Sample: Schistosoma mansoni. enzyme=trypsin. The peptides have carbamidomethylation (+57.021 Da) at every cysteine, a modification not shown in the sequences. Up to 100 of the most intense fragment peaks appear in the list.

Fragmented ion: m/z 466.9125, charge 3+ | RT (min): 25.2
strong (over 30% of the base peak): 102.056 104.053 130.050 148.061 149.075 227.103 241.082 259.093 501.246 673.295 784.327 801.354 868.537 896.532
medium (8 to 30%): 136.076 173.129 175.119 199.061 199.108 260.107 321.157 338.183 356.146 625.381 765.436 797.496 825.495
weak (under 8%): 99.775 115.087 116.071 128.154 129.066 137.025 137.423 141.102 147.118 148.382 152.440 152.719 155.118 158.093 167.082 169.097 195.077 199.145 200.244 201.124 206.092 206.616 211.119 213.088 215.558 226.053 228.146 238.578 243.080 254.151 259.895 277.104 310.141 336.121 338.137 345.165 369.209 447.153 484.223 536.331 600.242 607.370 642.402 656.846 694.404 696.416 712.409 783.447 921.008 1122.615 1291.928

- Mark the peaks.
  102.056: imm. E | 130.050: y1-H2O | 148.061: y1 | 211.119: b2-NH3 | 228.146: b2 | 259.093: y2-H2O | 277.104: y2 | 338.137: PEE-H2O internal | 356.146: PEE internal | 536.331: b5-H2O | 607.370: b6-H2O | 625.381: b6 | 694.404: b7-H2O | 712.409: b7 | 797.496: a8 | 825.495: b8 | 868.537: a9 | 896.532: b9

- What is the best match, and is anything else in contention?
  1) ARKPTASLAPEEE (99%)

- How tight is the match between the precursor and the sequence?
  Referenced to the computed m/z of 466.9123, the error is +0.4 ppm.

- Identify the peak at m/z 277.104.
  m/z 277.104 represents y2, namely the last 2 residues (EE), charge 1+.

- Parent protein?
  Paramyosin (A0A3Q0KIP4), residues 1934 to 1946 (shared; other genes: 1).